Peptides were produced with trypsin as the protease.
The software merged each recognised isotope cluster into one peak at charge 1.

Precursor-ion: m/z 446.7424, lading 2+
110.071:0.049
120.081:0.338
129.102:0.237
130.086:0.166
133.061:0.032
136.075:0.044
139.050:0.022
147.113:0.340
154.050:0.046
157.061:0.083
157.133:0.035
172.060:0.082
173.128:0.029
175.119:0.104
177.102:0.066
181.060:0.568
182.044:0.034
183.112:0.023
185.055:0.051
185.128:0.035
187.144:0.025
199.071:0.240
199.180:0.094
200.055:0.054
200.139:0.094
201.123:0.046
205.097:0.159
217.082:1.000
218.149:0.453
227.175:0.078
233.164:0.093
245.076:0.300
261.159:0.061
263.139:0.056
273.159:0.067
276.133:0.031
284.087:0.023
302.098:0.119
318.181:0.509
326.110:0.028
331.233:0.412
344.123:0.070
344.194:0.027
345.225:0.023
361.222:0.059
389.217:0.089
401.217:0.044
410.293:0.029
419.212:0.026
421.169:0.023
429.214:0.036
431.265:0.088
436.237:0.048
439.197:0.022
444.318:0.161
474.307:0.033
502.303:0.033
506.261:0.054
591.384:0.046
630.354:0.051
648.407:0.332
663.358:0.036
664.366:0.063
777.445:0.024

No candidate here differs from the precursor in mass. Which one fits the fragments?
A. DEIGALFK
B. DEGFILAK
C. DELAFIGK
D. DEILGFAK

B. How many b and y ions does each candidate match? 4 for A, 9 for B, 4 for C and 5 for D.

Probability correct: 0.99
Peaks accounted for:
147.113,y1
218.149,y2
331.233,y3
444.318,y4
591.384,y5
648.407,y6
777.445,y7
245.076,b2
302.098,b3
129.102,y1-H2O
130.086,y1-NH3
200.139,y2-H2O
201.123,y2-NH3
284.087,b3-H2O
217.082,a2
157.133,LA-CO internal
177.102,GF-CO internal
185.128,LA internal
199.180,IL-CO internal
205.097,GF internal
227.175,IL internal
233.164,FI-CO internal
261.159,FI internal
318.181,GFI internal
431.265,GFIL internal
120.081,Imm-F